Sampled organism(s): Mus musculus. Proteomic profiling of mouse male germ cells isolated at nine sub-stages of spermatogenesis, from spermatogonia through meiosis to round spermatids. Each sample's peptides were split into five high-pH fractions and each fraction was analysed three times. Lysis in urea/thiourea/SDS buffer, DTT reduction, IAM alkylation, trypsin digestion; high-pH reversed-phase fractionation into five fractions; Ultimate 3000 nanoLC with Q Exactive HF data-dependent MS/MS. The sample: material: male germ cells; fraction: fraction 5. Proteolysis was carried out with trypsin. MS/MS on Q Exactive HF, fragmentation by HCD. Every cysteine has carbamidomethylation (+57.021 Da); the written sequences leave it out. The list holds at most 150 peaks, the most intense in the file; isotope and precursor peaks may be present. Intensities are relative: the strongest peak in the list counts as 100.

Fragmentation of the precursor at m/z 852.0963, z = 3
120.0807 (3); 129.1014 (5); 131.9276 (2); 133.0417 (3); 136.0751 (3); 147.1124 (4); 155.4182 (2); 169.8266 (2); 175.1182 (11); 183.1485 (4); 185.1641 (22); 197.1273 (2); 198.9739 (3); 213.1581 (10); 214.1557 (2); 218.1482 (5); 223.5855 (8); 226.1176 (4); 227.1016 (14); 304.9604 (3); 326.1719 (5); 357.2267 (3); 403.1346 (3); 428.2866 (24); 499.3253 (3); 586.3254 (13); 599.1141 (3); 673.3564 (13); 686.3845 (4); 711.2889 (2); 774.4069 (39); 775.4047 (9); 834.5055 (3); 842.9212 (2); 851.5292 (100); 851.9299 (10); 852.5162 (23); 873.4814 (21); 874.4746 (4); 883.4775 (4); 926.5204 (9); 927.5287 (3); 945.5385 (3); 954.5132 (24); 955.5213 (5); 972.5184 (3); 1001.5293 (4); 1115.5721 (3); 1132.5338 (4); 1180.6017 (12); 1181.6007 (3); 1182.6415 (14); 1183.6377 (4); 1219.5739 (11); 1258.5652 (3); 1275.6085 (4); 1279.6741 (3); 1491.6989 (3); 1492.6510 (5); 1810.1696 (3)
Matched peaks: y7 = 774.4069, b10 = 954.5132, y8 = 873.4814, int. PE = 227.1016, y6 = 673.3564, y5 = 586.3254, b12 = 1180.6017, y1 = 175.1182, y7 13C = 775.4047, a10 = 926.5204, b10 13C = 955.5213, int. PEV = 326.1719, y11 = 1275.6085, y9 = 1001.5293, b22-NH3++ = 1132.5338, b9 = 883.4775, int. PQ = 226.1176, y11-NH3 = 1258.5652, b13 = 1279.6741, b12 13C = 1181.6007, C(cam) immonium = 133.0417, int. CNQ = 403.1346, b3 = 357.2267, a10 13C = 927.5287, y10 = 1115.5721
Plausible peptides:
1. LSRPGMALGAPEVCNQVTSPQSVR 99%
Mods: only the fixed ones | Molecular formula: C106H180N34O35S2 | Protein's organism: Mus musculus | Measured neutral mass: 2553.267 Da | Stretches of unproven order: L1-R3, P4-G9, P11-E12, P20-V23